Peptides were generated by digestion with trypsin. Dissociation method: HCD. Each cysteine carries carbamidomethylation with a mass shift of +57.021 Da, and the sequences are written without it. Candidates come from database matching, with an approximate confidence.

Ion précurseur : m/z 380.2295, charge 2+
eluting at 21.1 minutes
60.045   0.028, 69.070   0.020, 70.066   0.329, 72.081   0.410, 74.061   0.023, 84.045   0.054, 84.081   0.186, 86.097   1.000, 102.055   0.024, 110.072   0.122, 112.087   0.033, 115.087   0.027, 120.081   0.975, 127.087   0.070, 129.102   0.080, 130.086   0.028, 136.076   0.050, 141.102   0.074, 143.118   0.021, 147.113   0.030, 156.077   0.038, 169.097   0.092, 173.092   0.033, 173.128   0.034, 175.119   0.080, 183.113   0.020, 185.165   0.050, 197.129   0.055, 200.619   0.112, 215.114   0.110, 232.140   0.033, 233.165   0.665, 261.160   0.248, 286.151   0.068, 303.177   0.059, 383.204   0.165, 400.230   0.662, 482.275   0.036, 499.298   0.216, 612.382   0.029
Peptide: LFVPAGR
P(correct): 0.98
Chemical formula: C36H58N10O8
Explained intensity: 85%
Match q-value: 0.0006
Identified fragments: y1 (175.119); y2 (232.140); y3 (303.177); y4 (400.230); y4 2+ (200.619); y5 (499.298); b2 (261.160); y2-NH3 (215.114); y3-NH3 (286.151); y4-NH3 (383.204); y5-NH3 (482.275); a2 (233.165); PA-CO internal (141.102); PA internal (169.097); VP internal (197.129); imm P (70.066); imm V (72.081); imm L/I (86.097); imm R-NH3 (112.087); imm F (120.081)